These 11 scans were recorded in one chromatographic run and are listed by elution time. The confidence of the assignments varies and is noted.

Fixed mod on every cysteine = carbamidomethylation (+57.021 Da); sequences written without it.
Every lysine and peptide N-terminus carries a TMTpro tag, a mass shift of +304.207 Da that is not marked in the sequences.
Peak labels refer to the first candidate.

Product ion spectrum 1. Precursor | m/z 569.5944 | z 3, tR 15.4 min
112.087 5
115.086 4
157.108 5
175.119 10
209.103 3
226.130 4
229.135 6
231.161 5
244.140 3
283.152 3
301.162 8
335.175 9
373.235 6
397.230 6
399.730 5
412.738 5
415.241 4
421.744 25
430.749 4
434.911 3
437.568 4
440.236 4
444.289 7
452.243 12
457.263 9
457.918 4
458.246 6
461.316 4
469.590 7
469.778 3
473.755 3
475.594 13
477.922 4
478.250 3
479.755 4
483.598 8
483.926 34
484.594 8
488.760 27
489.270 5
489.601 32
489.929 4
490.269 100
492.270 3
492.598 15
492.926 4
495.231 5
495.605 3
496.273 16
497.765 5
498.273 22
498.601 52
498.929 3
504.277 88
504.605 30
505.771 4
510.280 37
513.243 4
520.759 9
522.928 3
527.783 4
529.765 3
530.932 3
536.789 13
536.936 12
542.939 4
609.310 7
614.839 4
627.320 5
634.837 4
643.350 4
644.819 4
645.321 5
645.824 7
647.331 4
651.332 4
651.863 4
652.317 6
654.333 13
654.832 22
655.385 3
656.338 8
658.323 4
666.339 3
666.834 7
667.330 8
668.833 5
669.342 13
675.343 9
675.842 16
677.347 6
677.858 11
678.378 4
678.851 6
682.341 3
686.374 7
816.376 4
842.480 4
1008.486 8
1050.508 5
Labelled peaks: 112.087 [immonium R-NH3], 157.108 [y1-H2O], 175.119 [y1], 229.135 [y4-H3PO4++], 231.161 [b1++], 244.140 [y2-H3PO4], 301.162 [y3-H3PO4], 335.175 [y6-H3PO4++], 421.744 [b5-H3PO4++], 457.263 [y4-H3PO4], 461.316 [b1], 527.783 [b7-H3PO4++], 536.936 [precursor-H3PO4+++], 645.824 [b8-H2O++], 654.832 [b8++], 655.385 [b3-NH3], 669.342 [y6-H3PO4], 842.480 [b5-H3PO4]
Candidates:
* RPNTS(+79.97)PDRGS(+79.97)R (probable, 85%)
* something else (unlikely, 15%)
Calculated mass: 1705.7623 Da | Precursor mass error: -0.5 ppm | Protein match: Zinc finger CCCH domain-containing protein 18 (ZC3H18, Q86VM9) | Species: Homo sapiens | Measured neutral mass: 1705.761 Da | Residues whose order the peaks leave open: P2-R8, G9-S10

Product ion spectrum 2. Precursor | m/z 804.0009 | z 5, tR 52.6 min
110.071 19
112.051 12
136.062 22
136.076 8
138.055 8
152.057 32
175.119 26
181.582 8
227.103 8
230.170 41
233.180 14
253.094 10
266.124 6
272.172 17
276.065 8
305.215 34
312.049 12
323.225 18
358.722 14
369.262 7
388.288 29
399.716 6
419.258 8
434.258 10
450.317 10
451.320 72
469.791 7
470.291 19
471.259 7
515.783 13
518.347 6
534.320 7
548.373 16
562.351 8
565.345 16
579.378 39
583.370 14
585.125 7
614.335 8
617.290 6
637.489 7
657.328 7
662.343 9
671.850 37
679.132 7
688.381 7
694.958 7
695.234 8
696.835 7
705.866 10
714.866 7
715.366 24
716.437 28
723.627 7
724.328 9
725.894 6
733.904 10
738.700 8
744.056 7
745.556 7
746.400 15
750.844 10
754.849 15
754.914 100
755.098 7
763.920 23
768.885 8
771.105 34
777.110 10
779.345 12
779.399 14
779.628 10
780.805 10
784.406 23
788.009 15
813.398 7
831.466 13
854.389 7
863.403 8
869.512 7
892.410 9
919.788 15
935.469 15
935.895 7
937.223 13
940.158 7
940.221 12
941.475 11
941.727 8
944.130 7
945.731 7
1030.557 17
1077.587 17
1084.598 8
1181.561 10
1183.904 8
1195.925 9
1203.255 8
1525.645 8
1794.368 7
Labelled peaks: 110.071 [immonium H], 305.215 [whole tag], 358.722 [y3++], 369.262 [b1++], 451.320 [y1], 470.291 [b3++], 471.259 [y5-H2O++], 515.783 [y6++], 534.320 [b5++], 562.351 [y2-NH3], 579.378 [y2], 614.335 [b6++], 671.850 [b7++], 715.366 [b8++], 716.437 [y3], 784.406 [precursor-H3PO4^5], 831.466 [y4], 1030.557 [y6]
Candidates:
* KSDGACDSPSS(+79.97)DKENSSQIAQDHQK (unlikely, 30%)
* KSDGACDSPS(+79.97)SDKENSSQIAQDHQK (unlikely, 25%)
* KSDGACDSPSSDKENS(+79.97)SQIAQDHQK (unlikely, 15%)
* KSDGACDSPSSDKENSS(+79.97)QIAQDHQK (unlikely, 15%)
* something else (unlikely, 15%)
Protein match: Tyrosine-protein kinase BAZ1B (BAZ1B, Q9UIG0) | Species: Homo sapiens | Measured neutral mass: 4014.968 Da

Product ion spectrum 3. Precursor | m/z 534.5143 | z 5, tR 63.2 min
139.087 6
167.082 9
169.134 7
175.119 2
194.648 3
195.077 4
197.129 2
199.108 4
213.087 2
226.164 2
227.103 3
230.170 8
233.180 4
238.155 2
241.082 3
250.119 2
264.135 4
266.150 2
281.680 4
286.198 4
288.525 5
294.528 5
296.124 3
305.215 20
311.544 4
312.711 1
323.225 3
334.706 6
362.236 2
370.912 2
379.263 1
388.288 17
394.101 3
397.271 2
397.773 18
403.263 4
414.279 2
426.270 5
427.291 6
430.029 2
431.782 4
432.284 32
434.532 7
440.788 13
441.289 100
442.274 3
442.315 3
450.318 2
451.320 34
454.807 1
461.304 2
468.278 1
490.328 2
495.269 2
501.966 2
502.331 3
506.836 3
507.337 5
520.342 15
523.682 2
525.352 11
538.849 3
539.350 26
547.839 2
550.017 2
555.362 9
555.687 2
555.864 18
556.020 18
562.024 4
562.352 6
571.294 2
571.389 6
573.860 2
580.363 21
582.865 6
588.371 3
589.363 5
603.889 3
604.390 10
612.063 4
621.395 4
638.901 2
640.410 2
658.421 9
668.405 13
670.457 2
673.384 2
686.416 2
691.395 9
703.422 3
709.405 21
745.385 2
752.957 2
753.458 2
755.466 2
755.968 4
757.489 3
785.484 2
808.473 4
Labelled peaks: 169.134 [int. PV-CO], 197.129 [int. PV], 226.164 [y1++], 281.680 [y2-H2O++], 305.215 [whole tag], 362.236 [b1], 397.773 [b2++], 432.284 [b3-H2O++], 441.289 [b3++], 451.320 [y1], 502.331 [int. KS-H2O], 520.342 [int. KS], 539.350 [b5++], 562.352 [y2-H2O], 573.860 [b6-H2O++], 580.363 [y2], 582.865 [b6++], 691.395 [y3-H2O], 709.405 [y3], 808.473 [y4]
Candidates:
* GKSPVSKS(+79.97)PVEEK (likely, 70%)
* GKSPVS(+79.97)KSPVEEK (unlikely, 15%)
* GKS(+79.97)PVSKSPVEEK (unlikely, 10%)
Protein match: Neurofilament medium polypeptide (NEFM, P07197) | Species: Homo sapiens | Measured neutral mass: 2667.535 Da

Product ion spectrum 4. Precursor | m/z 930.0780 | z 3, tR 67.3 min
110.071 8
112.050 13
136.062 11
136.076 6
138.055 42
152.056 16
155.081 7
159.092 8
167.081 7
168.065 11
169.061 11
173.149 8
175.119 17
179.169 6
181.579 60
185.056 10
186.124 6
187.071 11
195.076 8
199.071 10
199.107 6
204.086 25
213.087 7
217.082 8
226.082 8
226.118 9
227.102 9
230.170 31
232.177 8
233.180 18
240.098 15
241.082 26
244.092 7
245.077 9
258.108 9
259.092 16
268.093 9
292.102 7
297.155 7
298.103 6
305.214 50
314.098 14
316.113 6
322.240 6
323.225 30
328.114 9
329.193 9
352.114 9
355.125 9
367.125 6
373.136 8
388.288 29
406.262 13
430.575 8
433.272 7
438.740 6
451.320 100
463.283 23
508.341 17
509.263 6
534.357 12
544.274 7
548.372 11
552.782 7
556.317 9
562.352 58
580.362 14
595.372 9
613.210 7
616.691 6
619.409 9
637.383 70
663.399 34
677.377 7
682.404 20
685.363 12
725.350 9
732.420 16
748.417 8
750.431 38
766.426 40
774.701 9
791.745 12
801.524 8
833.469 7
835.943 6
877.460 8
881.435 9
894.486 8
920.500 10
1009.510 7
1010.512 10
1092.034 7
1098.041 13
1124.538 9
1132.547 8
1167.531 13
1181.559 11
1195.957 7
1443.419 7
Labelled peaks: 298.103 [int. EEG-H2O], 305.214 [whole tag], 316.113 [int. EEG], 355.125 [int. DQE-H2O], 373.136 [int. DQE], 406.262 [b1], 438.740 [y5-H2O++], 451.320 [y1], 463.283 [b2], 534.357 [a3], 562.352 [b3], 580.362 [y2], 637.383 [y3], 663.399 [b4], 732.420 [b5-H2O], 748.417 [y4-H2O], 750.431 [b5], 766.426 [y4], 833.469 [b6-H2O], 877.460 [y5-NH3], 894.486 [y5], 920.500 [b7-H3PO4], 1009.510 [y6], 1124.538 [y7], 1181.559 [y8]
Candidates:
* TGVTSTS(+79.97)DSEEEGDDQEGEK (possible, 50%)
* TGVTSTSDS(+79.97)EEEGDDQEGEK (unlikely, 25%)
* TGVTST(+79.97)SDSEEEGDDQEGEK (unlikely, 20%)
Protein match: PC4 and SFRS1-interacting protein (PSIP1, O75475) | Species: Homo sapiens | Measured neutral mass: 2787.212 Da

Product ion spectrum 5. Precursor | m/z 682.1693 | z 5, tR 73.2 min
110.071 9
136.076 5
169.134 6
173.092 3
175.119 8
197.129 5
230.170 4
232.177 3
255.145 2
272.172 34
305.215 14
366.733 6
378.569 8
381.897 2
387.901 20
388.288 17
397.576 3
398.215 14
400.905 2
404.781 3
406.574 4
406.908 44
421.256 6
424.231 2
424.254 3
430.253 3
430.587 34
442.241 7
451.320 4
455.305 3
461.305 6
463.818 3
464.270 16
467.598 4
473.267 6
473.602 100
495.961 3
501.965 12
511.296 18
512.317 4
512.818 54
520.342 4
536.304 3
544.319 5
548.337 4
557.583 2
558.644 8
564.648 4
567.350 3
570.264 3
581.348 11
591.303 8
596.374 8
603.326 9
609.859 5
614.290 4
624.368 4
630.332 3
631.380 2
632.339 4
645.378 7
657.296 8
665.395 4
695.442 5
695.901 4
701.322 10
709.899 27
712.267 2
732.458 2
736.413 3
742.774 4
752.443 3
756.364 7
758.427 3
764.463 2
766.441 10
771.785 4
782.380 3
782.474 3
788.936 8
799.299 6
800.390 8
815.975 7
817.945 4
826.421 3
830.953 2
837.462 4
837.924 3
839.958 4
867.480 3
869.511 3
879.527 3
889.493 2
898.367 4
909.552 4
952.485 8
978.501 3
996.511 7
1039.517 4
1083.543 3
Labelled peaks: 110.071 [immonium H], 136.076 [immonium Y], 169.134 [int. PV-CO], 175.119 [y1], 197.129 [int. PV], 255.145 [y2-NH3], 272.172 [y2], 305.215 [whole tag], 387.901 [b5+++], 404.781 [b2++], 406.908 [b6+++], 430.587 [b7+++], 442.241 [y4-H3PO4], 455.305 [b3++], 473.602 [b8+++], 511.296 [b9+++], 512.818 [b4++], 520.342 [int. KS], 544.319 [b10+++], 581.348 [b5++], 596.374 [int. YK], 609.859 [b6++], 614.290 [y6-H3PO4], 645.378 [b7++], 695.442 [int. VYK], 701.322 [y7-H3PO4], 709.899 [b8++], 712.267 [y6], 742.774 [b12+++], 758.427 [y12-H3PO4++], 766.441 [b9++], 771.785 [b13+++], 782.474 [int. VYKS], 799.299 [y7], 800.390 [y8-H3PO4], 815.975 [b10++], 839.958 [y13-H3PO4++], 889.493 [y14-H3PO4++], 898.367 [y8], 996.511 [y10-H3PO4], 1083.543 [y11-H3PO4]
Candidates:
* AKTDHGAEIVYKSPVVSGDTS(+79.97)PR (probable, 85%)
* AKTDHGAEIVYKSPVVSGDT(+79.97)SPR (unlikely, 15%)
Calculated mass: 3405.8115 Da | Precursor mass error: -0.4 ppm | Protein match: Microtubule-associated protein tau (MAPT, P10636) | Species: Homo sapiens | Measured neutral mass: 3405.810 Da | Residues whose order the peaks leave open: A1-K2, Y11-K12, P14-V15, G18-S21

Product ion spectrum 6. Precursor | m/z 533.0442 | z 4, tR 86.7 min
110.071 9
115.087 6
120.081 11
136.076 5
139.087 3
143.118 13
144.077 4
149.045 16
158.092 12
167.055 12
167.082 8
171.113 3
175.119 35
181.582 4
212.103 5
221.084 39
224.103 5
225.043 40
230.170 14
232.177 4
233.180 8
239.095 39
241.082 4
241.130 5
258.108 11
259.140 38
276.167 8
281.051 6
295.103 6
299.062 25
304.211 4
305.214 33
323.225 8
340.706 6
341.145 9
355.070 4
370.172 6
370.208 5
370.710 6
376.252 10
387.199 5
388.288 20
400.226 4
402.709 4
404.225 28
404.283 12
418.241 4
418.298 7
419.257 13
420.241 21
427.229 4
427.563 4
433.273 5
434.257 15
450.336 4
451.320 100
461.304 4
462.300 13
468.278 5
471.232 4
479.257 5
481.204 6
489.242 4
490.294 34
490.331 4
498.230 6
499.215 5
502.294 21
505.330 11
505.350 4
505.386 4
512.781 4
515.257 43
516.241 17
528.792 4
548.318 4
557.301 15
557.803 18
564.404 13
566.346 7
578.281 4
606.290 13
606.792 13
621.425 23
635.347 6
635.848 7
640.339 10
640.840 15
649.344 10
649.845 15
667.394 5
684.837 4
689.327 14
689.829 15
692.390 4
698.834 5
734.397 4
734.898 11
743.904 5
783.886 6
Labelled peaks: 305.214 [whole tag], 376.252 [b1], 433.273 [b2], 451.320 [y1], 468.278 [int. PSLGL], 479.257 [b7-H3PO4++], 502.294 [b3-H3PO4], 528.792 [precursor-NH3++++], 557.301 [b9-H3PO4++], 557.803 [b9-H3PO4++ iso1], 564.404 [y2], 606.290 [b9++], 606.792 [b9++ iso1], 621.425 [y3], 649.344 [b11-H3PO4++], 649.845 [b11-H3PO4++ iso1], 689.327 [b11-H2O++], 689.829 [b11-H2O++ iso1], 734.397 [b13-H3PO4++]
Candidates:
* AGS(+79.97)PSRDVGPSLGLK (probable, 95%)
Calculated mass: 2128.1539 Da | Precursor mass error: -2.9 ppm | Protein match: Partitioning defective 3 homolog (PARD3, Q8TEW0) | Species: Homo sapiens | Measured neutral mass: 2128.148 Da | Residues whose order the peaks leave open: S3-G9, P10-L12

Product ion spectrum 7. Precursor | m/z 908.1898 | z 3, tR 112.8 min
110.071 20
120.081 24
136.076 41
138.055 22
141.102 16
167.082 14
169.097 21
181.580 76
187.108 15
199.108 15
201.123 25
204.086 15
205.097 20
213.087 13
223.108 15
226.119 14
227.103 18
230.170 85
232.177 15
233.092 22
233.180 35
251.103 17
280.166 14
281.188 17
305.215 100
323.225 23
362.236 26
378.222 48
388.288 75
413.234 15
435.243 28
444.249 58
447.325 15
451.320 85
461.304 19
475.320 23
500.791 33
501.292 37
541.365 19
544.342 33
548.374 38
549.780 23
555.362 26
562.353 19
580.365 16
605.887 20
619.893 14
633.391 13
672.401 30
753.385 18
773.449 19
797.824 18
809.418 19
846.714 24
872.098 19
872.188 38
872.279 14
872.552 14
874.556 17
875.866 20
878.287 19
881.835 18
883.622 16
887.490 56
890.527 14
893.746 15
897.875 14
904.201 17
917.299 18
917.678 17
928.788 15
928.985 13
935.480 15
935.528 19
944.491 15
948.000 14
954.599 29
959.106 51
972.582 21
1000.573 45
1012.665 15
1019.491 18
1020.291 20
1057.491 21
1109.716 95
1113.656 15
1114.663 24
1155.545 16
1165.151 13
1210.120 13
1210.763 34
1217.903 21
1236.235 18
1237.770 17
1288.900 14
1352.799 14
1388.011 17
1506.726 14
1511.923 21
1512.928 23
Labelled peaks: 305.215 [whole tag], 362.236 [b1], 447.325 [a2], 451.320 [y1], 475.320 [b2], 544.342 [b3-H2O], 555.362 [y4++], 562.353 [b3], 605.887 [y5++], 672.401 [b4-H2O], 773.449 [b5-H3PO4], 883.622 [y2], 887.490 [b6-H3PO4], 1000.573 [b7-H3PO4], 1012.665 [y3], 1109.716 [y4], 1113.656 [b8-H3PO4], 1210.763 [y5], 1511.923 [y8], 1512.928 [y8 iso1]
Candidates:
* GISQT(+79.97)NLITTVTPEKK (probable, 90%)
* GIS(+79.97)QTNLITTVTPEKK (unlikely, 10%)
Calculated mass: 2721.5499 Da | Precursor mass error: -0.9 ppm | Protein match: Band 4.1-like protein 3 (EPB41L3, Q9Y2J2) | Species: Homo sapiens | Measured neutral mass: 2721.548 Da | Residues whose order the peaks leave open: Q4-I8, T9-V11

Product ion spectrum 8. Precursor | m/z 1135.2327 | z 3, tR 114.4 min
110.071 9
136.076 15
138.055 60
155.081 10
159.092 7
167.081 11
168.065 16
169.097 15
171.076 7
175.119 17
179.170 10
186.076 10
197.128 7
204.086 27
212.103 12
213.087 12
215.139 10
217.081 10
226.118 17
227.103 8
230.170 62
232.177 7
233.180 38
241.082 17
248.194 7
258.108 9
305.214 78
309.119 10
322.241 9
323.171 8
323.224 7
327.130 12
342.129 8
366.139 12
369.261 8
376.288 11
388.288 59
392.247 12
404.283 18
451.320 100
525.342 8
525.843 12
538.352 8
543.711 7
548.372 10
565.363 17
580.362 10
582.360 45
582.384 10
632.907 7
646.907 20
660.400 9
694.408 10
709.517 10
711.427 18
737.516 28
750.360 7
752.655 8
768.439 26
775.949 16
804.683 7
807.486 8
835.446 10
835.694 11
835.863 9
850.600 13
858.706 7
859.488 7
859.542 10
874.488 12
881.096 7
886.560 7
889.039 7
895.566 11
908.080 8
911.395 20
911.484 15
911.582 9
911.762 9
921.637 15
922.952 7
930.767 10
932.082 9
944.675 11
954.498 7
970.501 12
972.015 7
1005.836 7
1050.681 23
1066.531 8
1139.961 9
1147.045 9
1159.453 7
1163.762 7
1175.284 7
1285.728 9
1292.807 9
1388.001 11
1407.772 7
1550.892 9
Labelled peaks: 159.092 [immonium W], 305.214 [whole tag], 369.261 [b1++], 451.320 [y1], 525.843 [b4++], 582.360 [y2], 582.384 [b5++], 646.907 [b6++], 709.517 [a1], 711.427 [b7++], 737.516 [b1], 768.439 [y3], 775.949 [b8++], 850.600 [b2], 874.488 [b10-H3PO4++], 921.637 [b3], 970.501 [y5], 1050.681 [b4], 1066.531 [y6-H2O], 1163.762 [b5], 1292.807 [b6], 1550.892 [b8]
Candidates:
* KIAELEEEQS(+79.97)QGSTTNSDWMK (likely, 80%)
* KIAELEEEQSQGS(+79.97)TTNSDWMK (unlikely, 5%)
Protein match: Microtubule-associated protein 1B (MAP1B, P46821) | Species: Homo sapiens | Measured neutral mass: 3402.676 Da

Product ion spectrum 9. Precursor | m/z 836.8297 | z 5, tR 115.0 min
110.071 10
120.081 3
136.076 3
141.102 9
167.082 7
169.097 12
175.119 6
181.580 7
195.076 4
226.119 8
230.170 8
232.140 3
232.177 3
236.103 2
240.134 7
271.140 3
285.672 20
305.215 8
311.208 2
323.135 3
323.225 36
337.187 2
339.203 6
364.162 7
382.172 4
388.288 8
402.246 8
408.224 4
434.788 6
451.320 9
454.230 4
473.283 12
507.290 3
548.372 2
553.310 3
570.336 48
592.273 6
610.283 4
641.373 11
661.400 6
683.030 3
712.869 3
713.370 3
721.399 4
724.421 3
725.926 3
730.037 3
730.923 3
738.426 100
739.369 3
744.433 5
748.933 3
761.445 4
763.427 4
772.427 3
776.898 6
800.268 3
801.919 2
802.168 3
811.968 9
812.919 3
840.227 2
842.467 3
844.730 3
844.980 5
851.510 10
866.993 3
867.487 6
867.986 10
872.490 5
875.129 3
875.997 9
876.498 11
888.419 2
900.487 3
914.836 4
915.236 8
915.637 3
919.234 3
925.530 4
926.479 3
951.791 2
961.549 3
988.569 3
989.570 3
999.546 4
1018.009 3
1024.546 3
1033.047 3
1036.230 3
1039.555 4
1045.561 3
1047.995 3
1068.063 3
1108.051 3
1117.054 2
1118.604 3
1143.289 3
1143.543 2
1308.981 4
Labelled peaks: 110.071 [immonium H], 175.119 [y1], 232.140 [y2], 240.134 [int. APA], 285.672 [y6++], 305.215 [whole tag], 337.187 [int. PAPA], 339.203 [int. PQL], 402.246 [y4], 408.224 [int. PAPAA], 454.230 [int. PQLD], 473.283 [y5], 507.290 [int. PAPAAV], 553.310 [y6-NH3], 570.336 [y6], 641.373 [y7], 721.399 [y8-NH3], 738.426 [y8], 851.510 [y9], 988.569 [y10], 989.570 [y10 iso1], 1024.546 [y26+++]
Candidates:
* SS(+79.97)PQLDPLRKS(+79.97)PTMEQAVQTASAHLPAPAAVGR (unlikely, 30%)
* S(+79.97)S(+79.97)PQLDPLRKSPTMEQAVQTASAHLPAPAAVGR (unlikely, 25%)
* SS(+79.97)PQLDPLRKSPTMEQAVQTAS(+79.97)AHLPAPAAVGR (unlikely, 10%)
* S(+79.97)SPQLDPLRKS(+79.97)PTMEQAVQTASAHLPAPAAVGR (unlikely, 5%)
* something else (unlikely, 30%)
Measured neutral mass: 4179.112 Da

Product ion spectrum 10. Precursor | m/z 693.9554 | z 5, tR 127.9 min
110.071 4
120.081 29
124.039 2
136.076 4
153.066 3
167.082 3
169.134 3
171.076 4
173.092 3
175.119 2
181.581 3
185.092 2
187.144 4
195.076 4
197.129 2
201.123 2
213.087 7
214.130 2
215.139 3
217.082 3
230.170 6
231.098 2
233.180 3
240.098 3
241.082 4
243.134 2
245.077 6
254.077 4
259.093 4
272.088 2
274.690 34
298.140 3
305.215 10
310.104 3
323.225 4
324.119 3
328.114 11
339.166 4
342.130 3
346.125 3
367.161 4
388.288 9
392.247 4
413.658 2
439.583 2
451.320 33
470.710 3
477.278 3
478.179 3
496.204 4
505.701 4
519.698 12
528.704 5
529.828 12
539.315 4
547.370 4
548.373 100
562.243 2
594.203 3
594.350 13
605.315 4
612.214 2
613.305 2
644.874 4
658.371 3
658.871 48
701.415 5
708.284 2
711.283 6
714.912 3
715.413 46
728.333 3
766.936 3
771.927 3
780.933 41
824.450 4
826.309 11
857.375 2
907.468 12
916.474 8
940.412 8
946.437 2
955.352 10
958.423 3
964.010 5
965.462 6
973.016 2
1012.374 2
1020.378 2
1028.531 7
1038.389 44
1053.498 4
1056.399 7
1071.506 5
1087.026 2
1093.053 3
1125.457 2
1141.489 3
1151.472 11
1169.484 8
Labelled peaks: 120.081 [immonium F], 173.092 [int. TA], 201.123 [int. SI], 213.087 [int. ET-H2O], 215.139 [int. EL-CO], 231.098 [int. ET], 241.082 [int. EE-H2O], 243.134 [int. EL], 259.093 [int. EE], 274.690 [y2++], 305.215 [whole tag], 392.247 [b1], 451.320 [y1], 529.828 [b4++], 539.315 [b2], 548.373 [y2], 594.350 [b5++], 658.871 [b6++], 715.413 [b7++], 771.927 [b8-H2O++], 780.933 [b8++], 824.450 [b9++], 916.474 [b11-H3PO4++], 965.462 [b11++], 973.016 [b12-H3PO4++]
Candidates:
* SFSKEELMSS(+79.97)DLEETAGSTSIPK (likely, 80%)
* SFSKEELMS(+79.97)SDLEETAGSTSIPK (unlikely, 15%)
Protein match: Nucleolar protein 56 (NOP56, O00567) | Species: Homo sapiens | Measured neutral mass: 3464.741 Da

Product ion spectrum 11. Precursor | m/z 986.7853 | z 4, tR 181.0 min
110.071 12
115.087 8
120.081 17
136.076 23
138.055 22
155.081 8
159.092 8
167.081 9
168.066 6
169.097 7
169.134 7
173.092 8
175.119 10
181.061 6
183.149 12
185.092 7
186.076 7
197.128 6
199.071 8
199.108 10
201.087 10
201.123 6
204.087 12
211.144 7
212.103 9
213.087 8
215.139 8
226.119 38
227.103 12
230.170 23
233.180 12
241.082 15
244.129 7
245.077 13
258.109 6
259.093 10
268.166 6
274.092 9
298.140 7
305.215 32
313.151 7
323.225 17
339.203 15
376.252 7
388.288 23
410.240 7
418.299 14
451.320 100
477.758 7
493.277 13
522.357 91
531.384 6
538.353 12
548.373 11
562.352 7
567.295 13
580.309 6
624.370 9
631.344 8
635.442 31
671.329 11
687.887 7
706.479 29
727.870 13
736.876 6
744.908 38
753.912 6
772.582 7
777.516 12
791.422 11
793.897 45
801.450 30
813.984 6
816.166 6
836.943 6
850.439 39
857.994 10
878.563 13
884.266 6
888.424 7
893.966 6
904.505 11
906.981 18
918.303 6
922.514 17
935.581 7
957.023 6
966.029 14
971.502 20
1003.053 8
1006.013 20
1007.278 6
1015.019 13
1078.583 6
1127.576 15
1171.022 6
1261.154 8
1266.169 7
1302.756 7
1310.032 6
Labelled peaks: 155.081 [int. AT-H2O], 167.081 [int. SP-H2O], 173.092 [int. AT], 185.092 [int. SP], 197.128 [int. TL-H2O], 201.087 [int. AE], 201.123 [int. LS], 215.139 [int. TL], 226.119 [int. PQ], 244.129 [int. TAA], 245.077 [int. ED], 305.215 [whole tag], 313.151 [int. SPQ], 339.203 [int. PQL], 410.240 [int. PQLA], 451.320 [y1], 522.357 [y2], 624.370 [int. PQLATL], 631.344 [b10-H3PO4++], 635.442 [y3], 671.329 [b10-H2O++], 687.887 [b11-H3PO4++], 706.479 [y4], 727.870 [b11-H2O++], 736.876 [b11++], 744.908 [b12-H3PO4++], 777.516 [y5], 793.897 [b12++], 801.450 [b13-H3PO4++], 850.439 [b13++], 857.994 [b14-H3PO4++], 878.563 [y6], 906.981 [b14++], 922.514 [b15-H3PO4++], 966.029 [b16-H3PO4++], 971.502 [b15++], 1006.013 [b16-H2O++], 1015.019 [b16++], 1078.583 [b18-H3PO4++], 1127.576 [b18++], 1261.154 [b21-H2O++]
Candidates:
* RLSNVSSS(+79.97)GSINLLESPQLATLAEDVTAALAK (unlikely, 20%)
* RLSNVSSSGS(+79.97)INLLESPQLATLAEDVTAALAK (unlikely, 20%)
* RLSNVSS(+79.97)SGSINLLESPQLATLAEDVTAALAK (unlikely, 20%)
* RLS(+79.97)NVSSSGSINLLESPQLATLAEDVTAALAK (unlikely, 15%)
* something else (unlikely, 25%)
Measured neutral mass: 3943.112 Da

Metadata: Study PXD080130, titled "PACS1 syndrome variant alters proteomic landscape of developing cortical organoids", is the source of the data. Sample from Homo sapiens. Organoids were sonicated and digested with trypsin on S-Traps, then labelled in five TMTpro 16-plexes with a pooled reference channel. Peptides were split for high-pH reverse-phase fractionation (8 fractions) and Fe-NTA phosphopeptide enrichment (5 fractions), then analysed on an Orbitrap Fusion Lumos. Sample conditions: material: cortical organoids. For digestion, trypsin was used. Peptides were fragmented with HCD and the spectra were recorded on Orbitrap Fusion Lumos.